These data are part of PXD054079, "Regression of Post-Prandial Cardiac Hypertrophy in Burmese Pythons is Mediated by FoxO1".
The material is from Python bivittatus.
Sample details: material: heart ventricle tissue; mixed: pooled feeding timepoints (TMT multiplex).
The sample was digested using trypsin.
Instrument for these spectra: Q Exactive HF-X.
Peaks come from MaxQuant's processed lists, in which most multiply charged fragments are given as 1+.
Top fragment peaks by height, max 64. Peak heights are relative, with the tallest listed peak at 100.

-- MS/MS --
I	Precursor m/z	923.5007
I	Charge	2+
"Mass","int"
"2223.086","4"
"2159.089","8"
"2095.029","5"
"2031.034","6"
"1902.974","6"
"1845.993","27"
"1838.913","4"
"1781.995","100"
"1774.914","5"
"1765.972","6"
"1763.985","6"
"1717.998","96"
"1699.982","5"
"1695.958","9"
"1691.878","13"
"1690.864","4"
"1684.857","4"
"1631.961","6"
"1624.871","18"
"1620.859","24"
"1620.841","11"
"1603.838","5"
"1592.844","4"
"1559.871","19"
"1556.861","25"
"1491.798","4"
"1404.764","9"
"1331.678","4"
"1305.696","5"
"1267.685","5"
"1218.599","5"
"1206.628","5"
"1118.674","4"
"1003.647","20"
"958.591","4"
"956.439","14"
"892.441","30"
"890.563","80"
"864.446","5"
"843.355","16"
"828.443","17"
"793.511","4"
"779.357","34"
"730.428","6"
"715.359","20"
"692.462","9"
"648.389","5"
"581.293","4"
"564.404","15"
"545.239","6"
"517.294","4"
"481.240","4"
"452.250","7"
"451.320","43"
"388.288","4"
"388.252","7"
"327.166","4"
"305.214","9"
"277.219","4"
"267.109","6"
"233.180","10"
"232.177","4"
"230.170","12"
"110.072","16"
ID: (+304.21)-M(+15.99)EM(+15.99)DIPTQIK(+304.21)
Reliability: very strong
Mods: a TMTpro tag on the N-terminus, oxidation on M1, oxidation on M3 and a TMTpro tag on K10
Formula: C67[13C]14H138N14[15N]4O25S2
Explained intensity: 38%
Bonds covered: 9 of 9
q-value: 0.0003
From protein: Titin (TTN, A0A9F5I8Y1)
Protein positions: 786-795
Species: Python bivittatus
Order taken from the database: none
Fragment annotation:
y1	451.320
y2	564.404
y3	692.462
y4	793.511
y5	890.563
y6	1003.647
y7	1118.674
b1	452.250
b2	581.293
b4	843.355
b5	956.439
b2-CH4SO	517.294
b4-CH4SO	779.357
b5-CH4SO	892.441
b8-CH4SO	1218.599
b9-CH4SO	1331.678
prec	1845.993
int PTQ	327.166
whole tag	305.214